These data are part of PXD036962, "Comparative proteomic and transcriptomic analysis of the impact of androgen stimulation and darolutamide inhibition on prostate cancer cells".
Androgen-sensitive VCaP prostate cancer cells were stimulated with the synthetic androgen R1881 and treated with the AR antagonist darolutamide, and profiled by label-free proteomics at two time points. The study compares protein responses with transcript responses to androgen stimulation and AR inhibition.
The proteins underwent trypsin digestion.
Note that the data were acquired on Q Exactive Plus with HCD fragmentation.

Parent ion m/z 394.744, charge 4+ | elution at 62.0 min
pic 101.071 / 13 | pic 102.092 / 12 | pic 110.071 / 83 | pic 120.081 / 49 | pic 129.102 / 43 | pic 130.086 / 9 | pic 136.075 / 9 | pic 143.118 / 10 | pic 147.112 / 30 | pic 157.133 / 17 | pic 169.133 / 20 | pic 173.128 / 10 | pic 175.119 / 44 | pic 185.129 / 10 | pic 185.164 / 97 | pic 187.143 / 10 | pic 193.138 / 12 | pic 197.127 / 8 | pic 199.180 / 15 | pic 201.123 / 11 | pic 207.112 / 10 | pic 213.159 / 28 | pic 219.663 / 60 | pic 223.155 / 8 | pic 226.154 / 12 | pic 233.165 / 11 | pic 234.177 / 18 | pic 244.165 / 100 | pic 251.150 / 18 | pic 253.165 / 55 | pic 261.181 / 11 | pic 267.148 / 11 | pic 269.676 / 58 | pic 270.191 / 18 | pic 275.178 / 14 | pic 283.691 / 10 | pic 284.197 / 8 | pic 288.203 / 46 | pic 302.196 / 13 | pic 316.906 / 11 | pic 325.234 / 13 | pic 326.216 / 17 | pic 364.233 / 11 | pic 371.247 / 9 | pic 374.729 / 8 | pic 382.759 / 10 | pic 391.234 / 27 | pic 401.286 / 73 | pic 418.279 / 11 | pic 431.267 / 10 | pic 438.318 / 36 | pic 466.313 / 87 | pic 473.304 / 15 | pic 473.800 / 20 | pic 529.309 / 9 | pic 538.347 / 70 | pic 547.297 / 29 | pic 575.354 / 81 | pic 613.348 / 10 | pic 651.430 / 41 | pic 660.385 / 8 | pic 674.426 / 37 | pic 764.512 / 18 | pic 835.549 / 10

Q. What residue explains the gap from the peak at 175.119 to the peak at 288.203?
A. The distance between the peaks is 113.084, which fits the residue mass of leucine or isoleucine (L/I), 113.084.

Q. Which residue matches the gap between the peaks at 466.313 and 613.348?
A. The residue matching the gap of 147.035 is methionine (M) with oxidation, residue mass 147.035.

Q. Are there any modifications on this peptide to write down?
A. Yes, it has oxidation on M5.

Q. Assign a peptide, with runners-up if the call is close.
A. IRPVM(ox)QALLHIIR (prob. 0.99)

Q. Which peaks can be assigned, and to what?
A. 466.313 b4, 110.071 immonium H, 401.286 y3, 538.347 y4, 269.676 y4²⁺, 253.165 b2-NH3, 288.203 y2, 175.119 y1, 651.430 y5, 438.318 a4, 473.800 y8-NH3²⁺, 764.512 y6, 270.191 b2, 326.216 y5²⁺, 101.071 immonium Q, 418.279 y7²⁺, 364.233 internal LLH, 382.759 y6²⁺, 613.348 b5, 835.549 y7

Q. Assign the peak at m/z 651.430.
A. That's y5 at m/z 651.430, in other words the last 5 residues (LHIIR), charge 1+.